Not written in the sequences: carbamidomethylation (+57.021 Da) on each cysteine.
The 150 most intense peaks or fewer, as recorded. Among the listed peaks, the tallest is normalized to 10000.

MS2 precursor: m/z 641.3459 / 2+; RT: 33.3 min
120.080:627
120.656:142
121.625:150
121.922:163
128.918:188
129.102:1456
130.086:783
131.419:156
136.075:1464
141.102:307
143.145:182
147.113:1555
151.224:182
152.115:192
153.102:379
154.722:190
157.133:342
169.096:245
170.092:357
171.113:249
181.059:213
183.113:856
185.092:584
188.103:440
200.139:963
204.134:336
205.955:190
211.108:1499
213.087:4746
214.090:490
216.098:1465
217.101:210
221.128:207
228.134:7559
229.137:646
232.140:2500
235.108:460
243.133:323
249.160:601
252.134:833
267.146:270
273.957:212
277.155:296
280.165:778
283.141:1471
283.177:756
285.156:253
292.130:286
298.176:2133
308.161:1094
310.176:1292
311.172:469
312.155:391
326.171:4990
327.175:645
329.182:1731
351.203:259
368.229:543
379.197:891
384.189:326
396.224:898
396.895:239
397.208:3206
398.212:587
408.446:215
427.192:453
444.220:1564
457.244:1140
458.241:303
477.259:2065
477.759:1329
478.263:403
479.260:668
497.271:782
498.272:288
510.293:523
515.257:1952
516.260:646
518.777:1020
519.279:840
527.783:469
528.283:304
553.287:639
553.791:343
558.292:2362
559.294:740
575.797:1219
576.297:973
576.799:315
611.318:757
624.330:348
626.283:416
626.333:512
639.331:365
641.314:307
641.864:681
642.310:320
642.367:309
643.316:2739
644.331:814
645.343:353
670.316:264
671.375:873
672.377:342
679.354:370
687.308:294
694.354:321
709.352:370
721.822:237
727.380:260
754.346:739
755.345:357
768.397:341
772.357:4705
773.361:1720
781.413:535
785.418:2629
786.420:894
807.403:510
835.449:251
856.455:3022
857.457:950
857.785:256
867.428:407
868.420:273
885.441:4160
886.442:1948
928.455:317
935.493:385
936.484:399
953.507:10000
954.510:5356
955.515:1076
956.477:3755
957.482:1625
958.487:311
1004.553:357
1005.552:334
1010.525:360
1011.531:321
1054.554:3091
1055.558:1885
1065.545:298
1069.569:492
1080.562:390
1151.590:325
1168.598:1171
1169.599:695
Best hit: INTPANITFYK - very high, 99%
Mods: none | Molecular formula: C60H92N14O17 | Cleavages seen: 10 of 10 | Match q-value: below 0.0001 | Source protein: PKD domain containing protein (Fjoh_0603, A5FMD3) | Taxon: Flavobacterium johnsoniae
Ion assignments:
120.080	imm. F
129.102	y1-H2O
130.086	y1-NH3
136.075	imm. Y
141.102	int. PA-CO
147.113	y1
169.096	int. PA
188.103	int. NT-CO
200.139	a2
211.108	b2-NH3
216.098	int. NT
217.101	int. NT 13C
228.134	b2
229.137	b2 13C
283.141	int. PAN
310.176	y2
311.172	b3-H2O
312.155	b3-NH3
329.182	b3
384.189	int. NTPA
396.224	int. PANI
457.244	y3
477.259	y8(2+)
477.759	y8(2+) 13C
478.263	y8(2+) 13C2
479.260	b5-H2O
497.271	b5
498.272	b5 13C
518.777	y9-H2O(2+)
519.279	y9-H2O(2+) 13C
527.783	y9(2+)
528.283	y9(2+) 13C
558.292	y4
559.294	y4 13C
575.797	y10-H2O(2+)
576.297	y10-H2O(2+) 13C
576.799	y10-H2O(2+) 13C2
611.318	b6
671.375	y5
672.377	y5 13C
768.397	y6-NH3
785.418	y6
786.420	y6 13C
856.455	y7
857.457	y7 13C
935.493	y8-H2O
936.484	y8-NH3
953.507	y8
954.510	y8 13C
955.515	y8 13C2
1054.554	y9
1055.558	y9 13C
1168.598	y10
1169.599	y10 13C

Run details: The sample comes from Flavobacterium johnsoniae UW101. Sample conditions: strain: UW101; extract: SDS-PAGE gel bands, trypsin digest. Proteolysis was carried out with trypsin. Instrument for these spectra: Orbitrap Fusion Lumos.